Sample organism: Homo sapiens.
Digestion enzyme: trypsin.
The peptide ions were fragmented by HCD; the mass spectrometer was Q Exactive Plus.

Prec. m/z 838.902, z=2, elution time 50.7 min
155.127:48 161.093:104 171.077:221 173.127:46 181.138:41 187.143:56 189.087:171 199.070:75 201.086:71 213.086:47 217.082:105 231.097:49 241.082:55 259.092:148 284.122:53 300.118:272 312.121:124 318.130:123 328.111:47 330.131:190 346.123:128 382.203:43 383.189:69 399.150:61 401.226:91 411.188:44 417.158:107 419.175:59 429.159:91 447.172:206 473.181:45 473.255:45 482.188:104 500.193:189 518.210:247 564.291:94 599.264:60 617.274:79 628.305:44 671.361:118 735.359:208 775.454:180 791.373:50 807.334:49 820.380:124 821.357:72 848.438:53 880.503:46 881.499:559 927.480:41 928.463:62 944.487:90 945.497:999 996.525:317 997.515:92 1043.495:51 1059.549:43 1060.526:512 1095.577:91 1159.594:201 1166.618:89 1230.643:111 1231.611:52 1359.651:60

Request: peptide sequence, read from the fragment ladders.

A neutral mass of 1675.789 Da follows from the precursor at m/z 838.902 with charge 2+.

Take water plus a proton (19.018) as the start and read the y series from the C-terminus:
y1 155.127: +136.109 = K(+8.01)
y3 401.226: +246.099 = a gap, perhaps M(+15.99) + V
y4 564.291: +163.065 = Y
y6 735.359: +171.068 = a gap, perhaps G + N
y7 848.438: +113.079 = L/I
y8 945.497: +97.059 = P
y9 1060.526: +115.029 = D
y10 1159.594: +99.068 = V
y11 1230.643: +71.049 = A
MH+ - last y ion: 446.15 = residues left unassigned

Beginning at a proton (1.007), read the b ions from the N-terminus:
b2 189.087: +188.080 = a gap, perhaps G + M, or S + T
b3 318.130: +129.043 = E
b4 447.172: +129.042 = E
b5 518.210: +71.038 = A
b6 617.274: +99.064 = V

Together the steps give (188.080 Da)EEAVDPL(171.068 Da)Y(246.099 Da)K(+8), with each open stretch written as its mass. Each L may be isoleucine.

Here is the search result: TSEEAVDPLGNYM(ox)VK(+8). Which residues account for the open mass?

TS weighs 188.080, for the gap of 188.080.
GN weighs 171.064, for the gap of 171.068.
M(ox)V weighs 246.104, for the gap of 246.099.
Total: 1675.785 Da calculated, 1675.789 Da from the precursor.

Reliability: high, 99%
Peaks accounted for:
155.127 → y_1
161.093 → a_2
171.077 → b_2-H2O
189.087 → b_2
199.070 → int. SE-H2O
201.086 → int. EA
213.086 → int. DP
217.082 → int. SE
231.097 → int. EE-CO
241.082 → int. EE-H2O
259.092 → int. EE
300.118 → b_3-H2O
312.121 → int. EEA-H2O
318.130 → b_3
330.131 → int. EEA
346.123 → int. SEE
401.226 → y_3
419.175 → a_4
429.159 → b_4-H2O
447.172 → b_4
473.255 → y_8²⁺
500.193 → b_5-H2O
518.210 → b_5
564.291 → y_4
599.264 → b_6-H2O
617.274 → b_6
671.361 → y_6-CH4SO
735.359 → y_6
848.438 → y_7
881.499 → y_8-CH4SO
928.463 → y_8-NH3
945.497 → y_8
996.525 → y_9-CH4SO
1043.495 → y_9-NH3
1060.526 → y_9
1159.594 → y_10
1230.643 → y_11
1359.651 → y_12